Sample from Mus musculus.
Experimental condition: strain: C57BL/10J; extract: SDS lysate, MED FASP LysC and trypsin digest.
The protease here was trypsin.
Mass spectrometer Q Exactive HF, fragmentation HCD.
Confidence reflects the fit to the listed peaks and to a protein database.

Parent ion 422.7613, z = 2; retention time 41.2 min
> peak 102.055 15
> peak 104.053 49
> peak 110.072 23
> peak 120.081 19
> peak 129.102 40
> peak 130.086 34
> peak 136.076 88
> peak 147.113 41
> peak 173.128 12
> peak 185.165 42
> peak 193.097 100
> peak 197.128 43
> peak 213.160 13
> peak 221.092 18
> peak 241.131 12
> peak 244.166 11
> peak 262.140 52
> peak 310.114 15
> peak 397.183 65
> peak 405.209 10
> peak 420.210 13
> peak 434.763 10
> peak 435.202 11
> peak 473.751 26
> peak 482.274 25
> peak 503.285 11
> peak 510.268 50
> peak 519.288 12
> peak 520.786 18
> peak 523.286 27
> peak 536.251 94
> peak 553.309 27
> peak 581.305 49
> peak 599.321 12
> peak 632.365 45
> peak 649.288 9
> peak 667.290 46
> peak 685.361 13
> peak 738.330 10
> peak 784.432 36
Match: VILVEGSK - good, 95%
Elemental formula: C38H69N9O12; Bond coverage: 3 of 7; Organism: Mus musculus; Order not fixed by the main ion series: V1-I2, L3-V4, E5-S7
Explained peaks:
ion	m/z
y6	632.365
a2	185.165
y1	147.113
y1-H2O	129.102
y1-NH3	130.086
imm. E	102.055
y4	420.210
b2	213.160